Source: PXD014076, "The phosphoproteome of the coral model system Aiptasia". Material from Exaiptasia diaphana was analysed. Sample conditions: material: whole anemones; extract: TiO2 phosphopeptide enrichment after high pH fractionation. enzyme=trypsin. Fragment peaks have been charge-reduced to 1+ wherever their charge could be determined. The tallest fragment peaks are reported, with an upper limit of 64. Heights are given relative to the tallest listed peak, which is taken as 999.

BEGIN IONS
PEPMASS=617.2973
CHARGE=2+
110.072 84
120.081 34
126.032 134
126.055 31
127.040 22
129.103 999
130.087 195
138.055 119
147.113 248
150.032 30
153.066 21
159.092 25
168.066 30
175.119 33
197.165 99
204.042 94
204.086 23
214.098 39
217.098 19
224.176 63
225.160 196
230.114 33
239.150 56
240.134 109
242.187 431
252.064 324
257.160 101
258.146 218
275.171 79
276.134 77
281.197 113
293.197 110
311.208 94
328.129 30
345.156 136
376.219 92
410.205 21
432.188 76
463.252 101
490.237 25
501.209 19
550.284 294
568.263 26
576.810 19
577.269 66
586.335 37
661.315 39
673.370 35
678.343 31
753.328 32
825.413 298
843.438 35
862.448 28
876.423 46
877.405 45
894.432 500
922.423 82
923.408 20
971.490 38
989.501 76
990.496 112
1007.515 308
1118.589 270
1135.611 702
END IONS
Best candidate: KLS(ph)FQSSTQK
Confidence in the match: 99%
Also possible: none in contention
Theoretical neutral mass: 1232.5802 Da
Error: -0.1 ppm
Bond coverage: 8 of 9
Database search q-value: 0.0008
Protein: Inositol hexakisphosphate and diphosphoinositol-pentakisphosphate kinase (A0A913XAL8)
Order not fixed by the main ion series: K1-L2
Peak labels: 147.113 is y1 | 275.171 is y2 | 376.219 is y3 | 463.252 is y4 | 550.284 is y5 | 678.343 is y6 | 825.413 is y7 | 242.187 is b2 | 129.103 is y1-18 | 130.087 is y1-17 | 257.160 is y2-18 | 258.146 is y2-17 | 661.315 is y6-17 | 894.432 is y8-98 | 1007.515 is y9-98 | 224.176 is b2-18 | 225.160 is b2-17 | 311.208 is b3-98 | 586.335 is b5-98 | 673.370 is b6-98 | 753.328 is b6-18 | 989.501 is b9-98 | 230.114 is int TQ | 276.134 is int FQ | 120.081 is imm F